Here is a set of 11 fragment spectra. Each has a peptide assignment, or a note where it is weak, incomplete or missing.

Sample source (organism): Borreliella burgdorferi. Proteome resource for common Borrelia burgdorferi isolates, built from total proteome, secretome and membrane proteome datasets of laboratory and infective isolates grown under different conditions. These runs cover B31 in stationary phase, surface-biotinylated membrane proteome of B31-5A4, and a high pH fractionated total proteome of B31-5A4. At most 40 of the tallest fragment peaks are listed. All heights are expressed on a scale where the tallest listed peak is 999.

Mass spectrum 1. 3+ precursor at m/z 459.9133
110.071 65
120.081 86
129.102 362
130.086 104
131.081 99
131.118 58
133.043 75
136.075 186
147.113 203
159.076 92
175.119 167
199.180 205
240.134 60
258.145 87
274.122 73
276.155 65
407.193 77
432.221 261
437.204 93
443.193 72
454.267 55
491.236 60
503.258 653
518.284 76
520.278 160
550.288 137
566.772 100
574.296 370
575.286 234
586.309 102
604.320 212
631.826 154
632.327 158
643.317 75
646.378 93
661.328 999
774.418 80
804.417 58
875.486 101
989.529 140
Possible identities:
- ILC(cam)NTQKELEK with an M+2 precursor (very likely, 90%)
Backbone bonds with an ion: 8 of 10
Peak assignments: 129.102 y1-H2O; 130.086 y1-NH3; 133.043 imm. C(cam); 147.113 y1; 199.180 a2; 258.145 y2-H2O; 276.155 y2; 518.284 y4; 566.772 y9-NH3++; 575.286 y9++; 631.826 y10++; 632.327 y10++ iso1; 646.378 y5; 875.486 y7; 989.529 y8

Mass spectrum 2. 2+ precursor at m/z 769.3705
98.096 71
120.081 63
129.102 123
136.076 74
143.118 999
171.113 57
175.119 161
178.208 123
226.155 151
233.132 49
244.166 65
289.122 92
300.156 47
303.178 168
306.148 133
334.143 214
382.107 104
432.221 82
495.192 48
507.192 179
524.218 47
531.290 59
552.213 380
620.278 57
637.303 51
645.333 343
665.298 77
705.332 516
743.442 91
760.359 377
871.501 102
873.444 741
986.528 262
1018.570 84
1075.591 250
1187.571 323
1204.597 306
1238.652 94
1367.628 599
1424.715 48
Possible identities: unknown

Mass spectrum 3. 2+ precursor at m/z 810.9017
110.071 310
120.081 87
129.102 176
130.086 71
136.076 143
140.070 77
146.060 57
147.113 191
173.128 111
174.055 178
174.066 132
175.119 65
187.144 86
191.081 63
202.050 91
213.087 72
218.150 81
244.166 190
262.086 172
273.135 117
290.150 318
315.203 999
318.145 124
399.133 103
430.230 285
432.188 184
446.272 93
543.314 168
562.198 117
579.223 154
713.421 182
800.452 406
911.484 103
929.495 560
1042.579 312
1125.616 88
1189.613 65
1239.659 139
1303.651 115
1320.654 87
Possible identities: none found

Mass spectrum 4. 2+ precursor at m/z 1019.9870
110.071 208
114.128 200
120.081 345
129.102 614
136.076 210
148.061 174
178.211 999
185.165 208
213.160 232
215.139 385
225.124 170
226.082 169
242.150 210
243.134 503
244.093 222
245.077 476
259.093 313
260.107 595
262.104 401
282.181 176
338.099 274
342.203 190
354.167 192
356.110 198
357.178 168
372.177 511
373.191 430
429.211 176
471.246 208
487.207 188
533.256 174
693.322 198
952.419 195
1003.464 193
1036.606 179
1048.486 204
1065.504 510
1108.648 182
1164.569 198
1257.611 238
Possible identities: no peptide assigned

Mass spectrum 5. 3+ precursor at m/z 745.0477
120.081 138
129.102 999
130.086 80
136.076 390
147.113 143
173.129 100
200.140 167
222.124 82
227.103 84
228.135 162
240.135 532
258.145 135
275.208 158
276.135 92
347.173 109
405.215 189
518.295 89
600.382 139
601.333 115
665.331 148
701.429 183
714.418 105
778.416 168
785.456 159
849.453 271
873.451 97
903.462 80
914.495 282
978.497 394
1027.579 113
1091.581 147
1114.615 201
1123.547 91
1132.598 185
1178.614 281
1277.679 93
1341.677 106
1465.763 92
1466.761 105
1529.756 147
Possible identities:
- EKFAGAVSTYSIEALM(ox)QDKK with an M+1 precursor (near certain, 99%)
Backbone bonds with an ion: 13 of 19
Peak assignments: 120.081 imm. F; 129.102 y1-H2O; 130.086 y1-NH3; 136.076 imm. Y; 147.113 y1; 228.135 int GAV; 240.135 b2-H2O; 258.145 b2; 275.208 y2; 276.135 int FAG; 347.173 int FAGA; 405.215 b3; 518.295 y4; 601.333 y5-CH4SO; 665.331 y5; 714.418 y6-CH4SO; 778.416 y6; 785.456 y7-CH4SO; 849.453 y7; 873.451 b9-H2O; 914.495 y8-CH4SO; 978.497 y8; 1027.579 y9-CH4SO; 1091.581 y9; 1114.615 y10-CH4SO; 1123.547 b11-H2O; 1178.614 y10; 1277.679 y11-CH4SO; 1341.677 y11; 1465.763 y13-CH4SO; 1466.761 y13-CH4SO iso1; 1529.756 y13

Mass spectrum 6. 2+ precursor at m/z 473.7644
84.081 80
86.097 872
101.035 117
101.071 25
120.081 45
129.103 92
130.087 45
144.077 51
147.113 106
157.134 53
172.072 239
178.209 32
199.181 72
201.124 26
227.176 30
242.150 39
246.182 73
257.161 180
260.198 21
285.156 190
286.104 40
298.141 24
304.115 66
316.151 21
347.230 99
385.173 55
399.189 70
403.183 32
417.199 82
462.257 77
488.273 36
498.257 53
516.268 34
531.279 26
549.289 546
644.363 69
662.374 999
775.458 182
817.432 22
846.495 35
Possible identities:
- (ac)-GAILSDTVK with an M+1 precursor (very likely, 90%)
Backbone bonds with an ion: 8 of 8
Peak assignments: 84.081 imm. K-NH3; 86.097 imm. L/I; 129.103 y1-H2O; 130.087 y1-NH3; 147.113 y1; 199.181 int IL-CO; 201.124 int LS; 227.176 int IL; 246.182 y2; 286.104 int SDT-H2O; 298.141 int LSD-H2O; 304.115 int SDT; 316.151 int LSD; 347.230 y3; 403.183 int SDTV; 417.199 int LSDT; 462.257 y4; 531.279 y5-H2O; 549.289 y5; 644.363 y6-H2O; 662.374 y6; 775.458 y7; 846.495 y8

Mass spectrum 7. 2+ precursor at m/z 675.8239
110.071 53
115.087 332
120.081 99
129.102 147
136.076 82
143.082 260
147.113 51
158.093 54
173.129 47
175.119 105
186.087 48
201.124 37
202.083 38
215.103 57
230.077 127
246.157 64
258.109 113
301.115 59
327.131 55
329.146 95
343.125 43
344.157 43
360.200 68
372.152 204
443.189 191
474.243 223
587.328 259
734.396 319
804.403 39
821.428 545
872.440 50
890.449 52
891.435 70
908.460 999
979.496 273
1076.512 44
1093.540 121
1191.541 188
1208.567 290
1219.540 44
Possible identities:
- (ac)-VDNASSFLNNAR with an M+1 precursor (very likely, 90%)
- (ac)-VDN(deam)ASSFLNNAR (long shot, 5%)
Backbone bonds with an ion: 11 of 11
Peak assignments (best match): 120.081 imm. F; 158.093 y1-NH3; 175.119 y1; 186.087 int NA; 202.083 int DN-CO; 230.077 int DN; 246.157 y2; 301.115 int DNA; 360.200 y3; 474.243 y4; 587.328 y5; 734.396 y6; 804.403 y7-NH3; 821.428 y7; 890.449 y8-H2O; 891.435 y8-NH3; 908.460 y8; 979.496 y9; 1076.512 y10-NH3; 1093.540 y10; 1191.541 y11-NH3; 1208.567 y11

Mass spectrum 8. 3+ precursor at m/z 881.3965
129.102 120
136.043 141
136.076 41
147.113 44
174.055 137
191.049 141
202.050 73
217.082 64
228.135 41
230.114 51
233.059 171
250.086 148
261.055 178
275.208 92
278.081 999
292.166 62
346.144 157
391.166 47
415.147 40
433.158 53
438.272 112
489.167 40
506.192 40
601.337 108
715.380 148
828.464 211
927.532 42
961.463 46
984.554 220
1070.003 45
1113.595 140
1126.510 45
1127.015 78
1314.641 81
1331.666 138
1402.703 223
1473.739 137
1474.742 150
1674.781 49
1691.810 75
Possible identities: unknown

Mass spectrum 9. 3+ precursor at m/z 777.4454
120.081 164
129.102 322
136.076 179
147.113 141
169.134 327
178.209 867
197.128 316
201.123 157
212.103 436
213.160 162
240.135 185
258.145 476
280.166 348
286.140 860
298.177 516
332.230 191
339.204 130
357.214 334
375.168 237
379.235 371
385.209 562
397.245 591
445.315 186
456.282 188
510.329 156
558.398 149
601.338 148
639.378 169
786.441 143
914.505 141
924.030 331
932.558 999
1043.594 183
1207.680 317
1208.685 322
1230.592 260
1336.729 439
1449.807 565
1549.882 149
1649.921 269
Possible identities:
- N(deam)GIVVPVTVIEFQPNYIIGKK with an M+1 precursor (near certain, 99%)
Backbone bonds with an ion: 11 of 20
Peak assignments: 120.081 imm. F; 129.102 y1-H2O; 136.076 imm. Y; 147.113 y1; 169.134 int VP-CO; 197.128 int VP; 201.123 int VT; 212.103 int PN; 213.160 int IV; 258.145 a3; 280.166 int PVT-H2O; 286.140 b3; 298.177 int PVT; 332.230 y3; 357.214 a4; 375.168 int PNY; 385.209 b4; 397.245 int VPVT; 445.315 y4; 510.329 int PVTVI; 558.398 y5; 601.338 int PNYII; 639.378 int PVTVIE; 932.558 y8; 1043.594 y9-NH3; 1207.680 y10; 1208.685 y10 iso1; 1336.729 y11; 1449.807 y12; 1649.921 y14

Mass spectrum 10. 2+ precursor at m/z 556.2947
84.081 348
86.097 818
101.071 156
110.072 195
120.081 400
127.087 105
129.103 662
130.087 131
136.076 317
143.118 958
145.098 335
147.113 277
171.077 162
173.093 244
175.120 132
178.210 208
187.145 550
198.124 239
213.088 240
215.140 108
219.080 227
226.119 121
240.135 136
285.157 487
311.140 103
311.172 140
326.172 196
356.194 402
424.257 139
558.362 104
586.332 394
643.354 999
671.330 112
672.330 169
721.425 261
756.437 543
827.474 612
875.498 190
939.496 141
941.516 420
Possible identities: no confident match

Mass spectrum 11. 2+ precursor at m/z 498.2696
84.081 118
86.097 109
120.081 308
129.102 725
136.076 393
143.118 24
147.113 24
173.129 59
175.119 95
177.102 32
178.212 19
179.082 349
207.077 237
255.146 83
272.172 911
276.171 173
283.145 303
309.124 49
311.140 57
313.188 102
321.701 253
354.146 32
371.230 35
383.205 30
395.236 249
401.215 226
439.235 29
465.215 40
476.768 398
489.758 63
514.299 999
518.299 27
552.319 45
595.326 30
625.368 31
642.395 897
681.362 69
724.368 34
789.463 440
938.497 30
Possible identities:
- (ac)-YFKIEPR with an M+1 precursor (very likely, 90%)
Backbone bonds with an ion: 6 of 6
Peak assignments: 84.081 imm. K-NH3; 86.097 imm. L/I; 120.081 imm. F; 136.076 imm. Y; 175.119 y1; 255.146 y2-NH3; 272.172 y2; 276.171 int FK; 313.188 y5-NH3++; 321.701 y5++; 371.230 int KIE; 383.205 y3-H2O; 395.236 y6++; 401.215 y3; 514.299 y4; 518.299 int FKIE; 625.368 y5-NH3; 642.395 y5; 789.463 y6